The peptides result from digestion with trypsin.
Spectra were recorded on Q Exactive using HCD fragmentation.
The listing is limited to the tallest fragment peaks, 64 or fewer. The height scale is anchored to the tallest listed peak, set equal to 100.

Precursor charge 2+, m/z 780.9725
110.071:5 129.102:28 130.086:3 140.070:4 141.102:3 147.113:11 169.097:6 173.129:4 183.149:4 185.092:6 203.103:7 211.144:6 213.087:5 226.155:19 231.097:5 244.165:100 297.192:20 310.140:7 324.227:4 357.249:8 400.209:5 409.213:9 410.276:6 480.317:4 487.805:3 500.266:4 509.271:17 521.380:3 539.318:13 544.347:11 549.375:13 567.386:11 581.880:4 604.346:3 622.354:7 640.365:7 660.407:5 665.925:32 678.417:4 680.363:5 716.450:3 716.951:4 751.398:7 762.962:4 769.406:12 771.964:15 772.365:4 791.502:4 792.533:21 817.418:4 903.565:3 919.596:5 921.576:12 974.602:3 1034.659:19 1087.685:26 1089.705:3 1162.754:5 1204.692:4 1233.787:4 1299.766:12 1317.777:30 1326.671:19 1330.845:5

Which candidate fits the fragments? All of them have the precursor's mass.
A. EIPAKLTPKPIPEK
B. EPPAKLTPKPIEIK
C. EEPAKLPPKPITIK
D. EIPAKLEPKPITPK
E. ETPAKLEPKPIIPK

ETPAKLEPKPIIPK, candidate E.

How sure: confident
Peak identities:
244.165 → y2
665.925 → y12++
1317.777 → b12
129.102 → y1-H2O
792.533 → y7
297.192 → internal PAK
1034.659 → y9
226.155 → y2-H2O
509.271 → b5-H2O
771.964 → precursor-H2O++
539.318 → internal PAKLE
549.375 → internal PKPII
1299.766 → b12-H2O
769.406 → b7
921.576 → y8
567.386 → y5
147.113 → y1
357.249 → y3
640.365 → b6
203.103 → a2
622.354 → b6-H2O
751.398 → b7-H2O
310.140 → b3-H2O
169.097 → internal PA
211.144 → internal PI
410.276 → internal PAKL
1330.845 → y12
231.097 → b2
1162.754 → y10
213.087 → b2-H2O
324.227 → internal PII
183.149 → internal PI-CO
581.880 → y10++
716.951 → y13++ isotope
1204.692 → b11
1233.787 → y11
903.565 → y8-H2O
130.086 → y1-NH3
141.102 → internal PA-CO
716.450 → y13++